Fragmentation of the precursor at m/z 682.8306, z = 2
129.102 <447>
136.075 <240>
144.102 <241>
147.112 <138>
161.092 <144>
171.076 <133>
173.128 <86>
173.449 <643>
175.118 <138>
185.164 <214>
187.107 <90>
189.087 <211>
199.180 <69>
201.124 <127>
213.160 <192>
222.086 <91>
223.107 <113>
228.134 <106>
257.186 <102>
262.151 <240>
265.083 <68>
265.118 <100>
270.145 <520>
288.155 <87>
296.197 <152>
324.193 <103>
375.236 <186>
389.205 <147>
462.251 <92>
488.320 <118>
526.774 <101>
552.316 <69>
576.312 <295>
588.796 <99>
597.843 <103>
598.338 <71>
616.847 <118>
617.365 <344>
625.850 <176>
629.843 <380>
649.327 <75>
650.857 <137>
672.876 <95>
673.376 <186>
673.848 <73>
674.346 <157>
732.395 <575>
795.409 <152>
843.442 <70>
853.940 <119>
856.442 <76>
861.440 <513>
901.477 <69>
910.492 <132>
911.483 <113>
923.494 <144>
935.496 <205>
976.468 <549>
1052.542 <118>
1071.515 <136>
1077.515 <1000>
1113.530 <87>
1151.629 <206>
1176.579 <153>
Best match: TSVTDEN[Deamidated]EIISR
ID confidence: 99%
Modified residues: deamidation on N7
Matched intensity: 45%
Source protein: D-2-hydroxyacid dehydrogenase (ABID13_002832, A0A3E2VS58)
Position in protein: 33-44
Taxon: Enterocloster citroniae
What each peak is:
mz,ion
161.092,a2
171.076,b2-H2O
173.128,internal VT-CO
175.118,y1
187.107,internal SV
189.087,b2
201.124,internal VT
262.151,y2
270.145,b3-H2O
288.155,b3
375.236,y3
389.205,b4
488.320,y4
588.796,y10++
617.365,y5
732.395,y6
861.440,y7
976.468,y8
1077.515,y9
1176.579,y10

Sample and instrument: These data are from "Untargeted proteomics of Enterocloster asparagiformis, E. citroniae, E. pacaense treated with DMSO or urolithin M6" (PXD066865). Anaerobic cultures treated 4 h with 50 µM urolithin M6 or DMSO; cells pelleted, PBS-washed, sonicated in Tris/NaCl lysis buffer with protease inhibitors; soluble proteins analysed by untargeted LC-MS/MS on an Orbitrap Fusion. Recorded for this sample: material: cell lysate; treatment: vehicle (DMSO); time: 4 h. The digest was prepared with trypsin. The peptides were measured on Orbitrap Fusion.